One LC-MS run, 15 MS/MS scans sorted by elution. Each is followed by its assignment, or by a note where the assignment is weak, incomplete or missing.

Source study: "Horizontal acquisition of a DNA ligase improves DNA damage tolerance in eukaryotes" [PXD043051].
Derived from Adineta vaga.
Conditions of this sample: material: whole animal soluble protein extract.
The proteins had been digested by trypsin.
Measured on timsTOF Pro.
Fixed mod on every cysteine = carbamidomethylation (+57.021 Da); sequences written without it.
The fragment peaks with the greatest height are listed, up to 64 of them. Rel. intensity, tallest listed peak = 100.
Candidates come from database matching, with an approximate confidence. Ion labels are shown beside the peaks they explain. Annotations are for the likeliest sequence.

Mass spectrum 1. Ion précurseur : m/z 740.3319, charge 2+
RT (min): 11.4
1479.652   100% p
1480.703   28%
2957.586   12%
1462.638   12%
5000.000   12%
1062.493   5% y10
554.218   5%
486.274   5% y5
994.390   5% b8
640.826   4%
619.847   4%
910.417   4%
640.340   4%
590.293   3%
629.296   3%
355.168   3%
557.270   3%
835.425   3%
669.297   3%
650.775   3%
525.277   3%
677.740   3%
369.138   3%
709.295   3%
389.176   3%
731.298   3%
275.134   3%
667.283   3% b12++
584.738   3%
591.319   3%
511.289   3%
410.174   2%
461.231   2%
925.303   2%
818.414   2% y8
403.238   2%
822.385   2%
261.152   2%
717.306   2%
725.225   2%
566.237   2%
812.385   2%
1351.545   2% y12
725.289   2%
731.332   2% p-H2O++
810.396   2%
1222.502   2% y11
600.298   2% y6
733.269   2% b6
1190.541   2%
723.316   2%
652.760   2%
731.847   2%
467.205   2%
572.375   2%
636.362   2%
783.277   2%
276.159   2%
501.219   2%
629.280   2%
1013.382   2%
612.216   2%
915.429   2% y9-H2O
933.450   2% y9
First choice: KECEDAFNGPNAK (0.90)

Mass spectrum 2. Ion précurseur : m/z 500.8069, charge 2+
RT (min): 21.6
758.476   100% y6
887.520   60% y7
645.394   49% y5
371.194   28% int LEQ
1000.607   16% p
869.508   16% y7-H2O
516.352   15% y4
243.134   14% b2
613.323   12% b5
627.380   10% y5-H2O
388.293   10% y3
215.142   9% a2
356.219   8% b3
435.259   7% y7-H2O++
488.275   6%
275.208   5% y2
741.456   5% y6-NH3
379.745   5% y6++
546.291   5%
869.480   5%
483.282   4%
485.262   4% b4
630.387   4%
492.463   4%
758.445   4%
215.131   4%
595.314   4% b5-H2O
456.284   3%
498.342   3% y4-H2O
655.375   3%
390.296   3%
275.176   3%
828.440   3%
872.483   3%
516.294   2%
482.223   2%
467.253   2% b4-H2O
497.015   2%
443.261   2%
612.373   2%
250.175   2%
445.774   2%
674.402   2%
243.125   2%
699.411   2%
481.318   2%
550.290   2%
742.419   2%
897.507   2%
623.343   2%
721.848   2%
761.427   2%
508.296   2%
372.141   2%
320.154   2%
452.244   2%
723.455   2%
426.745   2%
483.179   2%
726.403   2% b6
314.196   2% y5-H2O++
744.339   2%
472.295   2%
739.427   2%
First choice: LELEQIKK (0.99)

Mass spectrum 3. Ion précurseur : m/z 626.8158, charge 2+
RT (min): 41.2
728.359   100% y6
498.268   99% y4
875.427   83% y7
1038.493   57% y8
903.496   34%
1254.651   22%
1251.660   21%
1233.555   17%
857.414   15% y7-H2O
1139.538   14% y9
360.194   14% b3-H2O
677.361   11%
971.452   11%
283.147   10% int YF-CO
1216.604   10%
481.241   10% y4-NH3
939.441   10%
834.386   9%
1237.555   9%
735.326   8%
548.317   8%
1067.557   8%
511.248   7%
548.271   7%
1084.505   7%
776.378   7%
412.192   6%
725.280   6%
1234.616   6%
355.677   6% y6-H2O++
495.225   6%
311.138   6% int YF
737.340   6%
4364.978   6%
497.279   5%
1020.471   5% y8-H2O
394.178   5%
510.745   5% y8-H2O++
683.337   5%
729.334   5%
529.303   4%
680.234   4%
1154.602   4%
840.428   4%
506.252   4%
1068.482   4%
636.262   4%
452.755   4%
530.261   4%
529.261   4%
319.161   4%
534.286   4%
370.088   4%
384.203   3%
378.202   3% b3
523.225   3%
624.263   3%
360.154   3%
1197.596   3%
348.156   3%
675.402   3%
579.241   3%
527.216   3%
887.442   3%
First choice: LTYFTEPPER (0.99)

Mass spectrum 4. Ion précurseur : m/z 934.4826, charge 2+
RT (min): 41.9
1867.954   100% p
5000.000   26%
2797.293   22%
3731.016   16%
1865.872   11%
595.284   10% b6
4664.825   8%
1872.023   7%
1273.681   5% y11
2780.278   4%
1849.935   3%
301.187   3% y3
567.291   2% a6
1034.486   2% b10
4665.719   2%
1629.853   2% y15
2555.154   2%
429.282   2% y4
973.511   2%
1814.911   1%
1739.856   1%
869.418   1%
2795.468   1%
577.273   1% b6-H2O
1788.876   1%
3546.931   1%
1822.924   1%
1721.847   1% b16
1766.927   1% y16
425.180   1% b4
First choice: THGEGIPNIDYLEKPGK (0.90)

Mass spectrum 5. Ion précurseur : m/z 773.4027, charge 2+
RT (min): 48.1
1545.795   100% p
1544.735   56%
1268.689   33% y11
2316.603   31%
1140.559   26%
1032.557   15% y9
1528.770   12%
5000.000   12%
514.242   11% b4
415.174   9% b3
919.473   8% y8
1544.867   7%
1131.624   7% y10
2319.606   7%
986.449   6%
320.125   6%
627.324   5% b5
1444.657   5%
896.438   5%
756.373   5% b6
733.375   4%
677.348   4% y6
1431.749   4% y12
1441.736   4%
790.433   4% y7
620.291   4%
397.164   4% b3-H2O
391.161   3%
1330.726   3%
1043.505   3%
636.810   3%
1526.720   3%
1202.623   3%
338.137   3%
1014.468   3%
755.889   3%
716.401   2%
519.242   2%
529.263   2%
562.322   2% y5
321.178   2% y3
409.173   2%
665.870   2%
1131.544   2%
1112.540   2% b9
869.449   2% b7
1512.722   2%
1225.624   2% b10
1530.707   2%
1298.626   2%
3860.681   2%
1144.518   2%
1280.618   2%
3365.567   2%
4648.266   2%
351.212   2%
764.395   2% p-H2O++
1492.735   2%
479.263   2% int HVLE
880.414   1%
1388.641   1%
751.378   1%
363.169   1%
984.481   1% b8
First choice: NYHVLELDQLSSK (0.99)

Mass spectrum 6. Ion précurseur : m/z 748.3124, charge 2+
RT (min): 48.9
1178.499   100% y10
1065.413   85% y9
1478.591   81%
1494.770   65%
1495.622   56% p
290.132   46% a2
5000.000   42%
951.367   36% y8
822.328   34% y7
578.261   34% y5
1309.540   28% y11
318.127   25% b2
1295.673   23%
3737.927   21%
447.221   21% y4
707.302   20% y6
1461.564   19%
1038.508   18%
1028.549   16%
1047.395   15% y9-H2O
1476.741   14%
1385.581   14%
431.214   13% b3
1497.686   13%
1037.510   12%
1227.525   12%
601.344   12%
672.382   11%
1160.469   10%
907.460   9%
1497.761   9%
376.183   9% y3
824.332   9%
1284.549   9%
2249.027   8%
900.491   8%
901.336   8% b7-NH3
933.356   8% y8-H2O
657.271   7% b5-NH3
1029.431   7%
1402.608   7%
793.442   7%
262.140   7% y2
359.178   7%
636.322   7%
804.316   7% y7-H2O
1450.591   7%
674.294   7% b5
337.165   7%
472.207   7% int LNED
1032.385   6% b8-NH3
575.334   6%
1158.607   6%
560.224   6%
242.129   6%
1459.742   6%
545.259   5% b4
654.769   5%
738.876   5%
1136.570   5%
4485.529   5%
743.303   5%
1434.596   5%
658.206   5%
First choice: WMLNEDEMANDK (0.99)

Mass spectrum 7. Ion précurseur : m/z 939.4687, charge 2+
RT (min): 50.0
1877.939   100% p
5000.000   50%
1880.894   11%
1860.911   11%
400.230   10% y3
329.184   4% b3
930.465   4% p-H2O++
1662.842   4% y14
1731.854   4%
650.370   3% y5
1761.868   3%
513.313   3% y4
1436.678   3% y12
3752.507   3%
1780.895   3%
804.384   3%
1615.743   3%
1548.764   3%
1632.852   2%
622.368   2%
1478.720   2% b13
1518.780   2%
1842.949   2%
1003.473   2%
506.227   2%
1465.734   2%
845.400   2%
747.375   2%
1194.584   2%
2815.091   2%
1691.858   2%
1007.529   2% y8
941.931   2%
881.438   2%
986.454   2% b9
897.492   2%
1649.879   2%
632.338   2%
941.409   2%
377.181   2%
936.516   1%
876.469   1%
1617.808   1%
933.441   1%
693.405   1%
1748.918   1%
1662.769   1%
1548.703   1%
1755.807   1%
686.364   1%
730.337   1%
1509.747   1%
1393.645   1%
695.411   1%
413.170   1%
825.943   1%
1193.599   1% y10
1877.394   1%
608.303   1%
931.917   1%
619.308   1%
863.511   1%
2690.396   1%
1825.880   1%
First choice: SQIIQDGEDELHIPQR (0.90)

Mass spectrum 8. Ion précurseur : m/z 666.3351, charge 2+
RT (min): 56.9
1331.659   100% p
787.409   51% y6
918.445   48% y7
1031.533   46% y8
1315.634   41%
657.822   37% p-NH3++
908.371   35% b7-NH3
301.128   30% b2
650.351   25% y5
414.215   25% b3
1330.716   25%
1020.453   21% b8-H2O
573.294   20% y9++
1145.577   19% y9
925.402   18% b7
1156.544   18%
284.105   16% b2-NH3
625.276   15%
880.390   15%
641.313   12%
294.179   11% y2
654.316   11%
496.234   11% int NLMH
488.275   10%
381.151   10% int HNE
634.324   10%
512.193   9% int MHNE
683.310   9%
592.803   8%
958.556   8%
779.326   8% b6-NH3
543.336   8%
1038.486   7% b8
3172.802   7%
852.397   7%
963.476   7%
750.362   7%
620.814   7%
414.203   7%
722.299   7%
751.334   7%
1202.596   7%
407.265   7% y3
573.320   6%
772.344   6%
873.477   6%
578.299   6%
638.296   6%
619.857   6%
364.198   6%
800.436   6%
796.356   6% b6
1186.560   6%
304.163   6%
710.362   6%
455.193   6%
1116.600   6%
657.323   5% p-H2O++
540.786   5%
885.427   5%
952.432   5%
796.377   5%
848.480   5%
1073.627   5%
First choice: WNLMHNELFK (0.99)

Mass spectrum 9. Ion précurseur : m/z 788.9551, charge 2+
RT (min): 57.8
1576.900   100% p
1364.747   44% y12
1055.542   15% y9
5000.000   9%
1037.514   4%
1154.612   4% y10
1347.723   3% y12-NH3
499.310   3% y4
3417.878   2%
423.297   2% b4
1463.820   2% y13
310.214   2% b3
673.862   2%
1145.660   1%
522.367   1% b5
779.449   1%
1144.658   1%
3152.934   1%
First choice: LVPIVPTGWDARPR (0.90)

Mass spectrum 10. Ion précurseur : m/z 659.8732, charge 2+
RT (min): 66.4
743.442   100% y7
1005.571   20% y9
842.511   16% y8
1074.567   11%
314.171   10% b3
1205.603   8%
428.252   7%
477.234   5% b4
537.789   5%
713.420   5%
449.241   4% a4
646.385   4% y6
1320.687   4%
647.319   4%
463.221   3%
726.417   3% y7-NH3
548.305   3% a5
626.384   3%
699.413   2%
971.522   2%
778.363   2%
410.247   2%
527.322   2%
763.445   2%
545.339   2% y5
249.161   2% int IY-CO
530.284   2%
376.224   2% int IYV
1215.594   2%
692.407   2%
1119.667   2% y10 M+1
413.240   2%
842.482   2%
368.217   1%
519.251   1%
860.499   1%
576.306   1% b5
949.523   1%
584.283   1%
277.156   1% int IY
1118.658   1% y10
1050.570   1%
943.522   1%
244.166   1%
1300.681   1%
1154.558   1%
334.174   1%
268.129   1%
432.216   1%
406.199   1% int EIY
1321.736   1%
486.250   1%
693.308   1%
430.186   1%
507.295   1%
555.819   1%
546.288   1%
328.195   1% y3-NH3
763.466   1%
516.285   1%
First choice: AEIYVPTSLIGR (0.99)

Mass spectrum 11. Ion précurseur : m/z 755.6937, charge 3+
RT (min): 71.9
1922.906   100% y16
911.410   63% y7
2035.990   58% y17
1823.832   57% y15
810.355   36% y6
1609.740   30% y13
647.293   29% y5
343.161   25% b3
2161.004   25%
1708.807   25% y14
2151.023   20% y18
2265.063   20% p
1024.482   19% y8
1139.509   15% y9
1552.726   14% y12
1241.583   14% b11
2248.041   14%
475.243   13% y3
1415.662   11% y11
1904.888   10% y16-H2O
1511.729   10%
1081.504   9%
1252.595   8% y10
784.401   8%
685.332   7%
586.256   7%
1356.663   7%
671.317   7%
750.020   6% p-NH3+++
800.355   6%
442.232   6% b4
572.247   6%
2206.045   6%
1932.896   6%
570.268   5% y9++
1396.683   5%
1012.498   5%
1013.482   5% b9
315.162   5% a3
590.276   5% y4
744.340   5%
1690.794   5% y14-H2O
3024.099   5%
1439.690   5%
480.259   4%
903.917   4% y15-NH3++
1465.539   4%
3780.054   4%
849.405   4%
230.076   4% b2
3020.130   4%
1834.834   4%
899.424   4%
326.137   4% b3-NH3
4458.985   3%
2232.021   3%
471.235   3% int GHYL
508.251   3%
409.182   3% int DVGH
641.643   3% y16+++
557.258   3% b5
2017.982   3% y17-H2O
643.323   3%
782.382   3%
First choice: NDIVDVGHYLDLTYGDHYR (0.99)

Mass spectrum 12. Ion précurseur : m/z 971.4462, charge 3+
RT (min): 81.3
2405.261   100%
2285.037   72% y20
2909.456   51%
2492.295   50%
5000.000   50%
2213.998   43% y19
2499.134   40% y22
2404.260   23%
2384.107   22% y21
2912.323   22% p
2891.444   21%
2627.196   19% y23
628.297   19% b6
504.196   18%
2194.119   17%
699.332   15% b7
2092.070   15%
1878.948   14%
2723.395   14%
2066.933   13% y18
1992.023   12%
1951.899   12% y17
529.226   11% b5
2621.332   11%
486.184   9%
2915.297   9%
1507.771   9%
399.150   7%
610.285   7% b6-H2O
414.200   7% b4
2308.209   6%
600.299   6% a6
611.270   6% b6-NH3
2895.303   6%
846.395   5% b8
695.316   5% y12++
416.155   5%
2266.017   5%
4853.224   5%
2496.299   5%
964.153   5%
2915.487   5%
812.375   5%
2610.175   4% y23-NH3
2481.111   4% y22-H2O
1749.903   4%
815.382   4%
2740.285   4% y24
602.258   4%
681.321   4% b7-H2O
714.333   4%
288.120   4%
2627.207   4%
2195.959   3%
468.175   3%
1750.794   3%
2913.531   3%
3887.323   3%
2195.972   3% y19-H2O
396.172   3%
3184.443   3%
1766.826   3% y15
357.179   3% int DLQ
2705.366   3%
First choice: GDLQDVAFDGQTLYSFNDLGDDHEIK (0.90)

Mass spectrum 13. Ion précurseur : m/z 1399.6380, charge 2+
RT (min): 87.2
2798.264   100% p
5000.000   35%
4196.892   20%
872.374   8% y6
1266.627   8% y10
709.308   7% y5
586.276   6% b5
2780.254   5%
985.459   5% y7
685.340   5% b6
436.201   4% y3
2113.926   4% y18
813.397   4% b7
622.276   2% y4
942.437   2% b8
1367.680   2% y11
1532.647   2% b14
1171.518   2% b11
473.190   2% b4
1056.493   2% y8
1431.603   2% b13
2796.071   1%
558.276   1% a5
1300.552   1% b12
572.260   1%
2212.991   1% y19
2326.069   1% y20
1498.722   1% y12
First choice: VEEDIVQEDGGEMTPLALYSWCTR (0.99)

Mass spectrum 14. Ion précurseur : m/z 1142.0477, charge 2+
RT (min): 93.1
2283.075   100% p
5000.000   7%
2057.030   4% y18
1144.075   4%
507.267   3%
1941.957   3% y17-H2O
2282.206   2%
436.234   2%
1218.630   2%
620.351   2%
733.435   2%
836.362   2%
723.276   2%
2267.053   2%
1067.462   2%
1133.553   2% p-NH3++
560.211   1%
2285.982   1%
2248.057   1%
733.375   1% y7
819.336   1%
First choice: (pyro)-QDPEQDKAAREWIEAVTGEK (0.60)

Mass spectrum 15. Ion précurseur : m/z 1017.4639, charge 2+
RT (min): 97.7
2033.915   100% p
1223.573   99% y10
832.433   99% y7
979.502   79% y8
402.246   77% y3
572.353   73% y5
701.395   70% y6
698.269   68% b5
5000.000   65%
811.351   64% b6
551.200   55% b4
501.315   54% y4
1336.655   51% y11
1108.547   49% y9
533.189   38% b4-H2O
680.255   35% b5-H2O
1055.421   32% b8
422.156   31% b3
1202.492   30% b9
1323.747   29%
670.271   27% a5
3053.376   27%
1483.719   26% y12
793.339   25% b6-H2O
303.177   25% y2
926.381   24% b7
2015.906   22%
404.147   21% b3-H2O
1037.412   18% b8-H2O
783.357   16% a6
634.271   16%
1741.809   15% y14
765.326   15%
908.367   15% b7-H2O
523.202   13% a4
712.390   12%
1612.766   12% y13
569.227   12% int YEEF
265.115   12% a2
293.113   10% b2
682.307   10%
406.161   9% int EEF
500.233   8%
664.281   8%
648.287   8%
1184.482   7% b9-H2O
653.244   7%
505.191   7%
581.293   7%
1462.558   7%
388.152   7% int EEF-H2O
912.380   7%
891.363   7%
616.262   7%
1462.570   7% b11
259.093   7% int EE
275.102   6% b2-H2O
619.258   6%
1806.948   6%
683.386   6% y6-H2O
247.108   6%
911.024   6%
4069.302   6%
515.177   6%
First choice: EYEEFLDEFMEAVVQR (0.99)